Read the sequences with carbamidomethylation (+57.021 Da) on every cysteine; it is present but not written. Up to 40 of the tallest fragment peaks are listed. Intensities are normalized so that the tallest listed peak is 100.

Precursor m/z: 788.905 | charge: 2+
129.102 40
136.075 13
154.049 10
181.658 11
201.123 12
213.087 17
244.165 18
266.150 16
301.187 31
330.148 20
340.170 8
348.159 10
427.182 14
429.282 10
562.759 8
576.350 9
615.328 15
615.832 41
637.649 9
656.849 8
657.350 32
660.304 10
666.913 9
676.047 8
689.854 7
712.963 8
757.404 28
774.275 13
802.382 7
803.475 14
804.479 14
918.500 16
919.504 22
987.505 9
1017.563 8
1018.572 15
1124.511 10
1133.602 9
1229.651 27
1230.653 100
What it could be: {"ISM[+15.9949]PDVDLNFKGPK": 0.95}
Modifications: oxidation on M3; Elemental formula: C70H113N17O22S; Intensity explained: 38%; Bonds covered: 9 of 13; From protein: AHNAK nucleoprotein (Ahnak, E9Q616); Order taken from the database: I1-S2, P4-D5, L8-N9, P13-K14
Peak identities:
- y1-H2O, 129.102
- b2, 201.123
- y2, 244.165
- y3, 301.187
- b3-H2O, 330.148
- b3, 348.159
- internal-PDVD, 427.182
- y4, 429.282
- y5, 576.350
- y11++, 615.328
- y7, 803.475
- y7 M+1, 804.479
- y8, 918.500
- y9, 1017.563
- y11, 1229.651

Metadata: Species of origin: Mus musculus. Sample details: material: keratinocytes; genotype: Cre-inducible TurboID-MAP3K1 transgenic. Digestion was done with trypsin. Recorded with HCD fragmentation (instrument: Orbitrap Eclipse).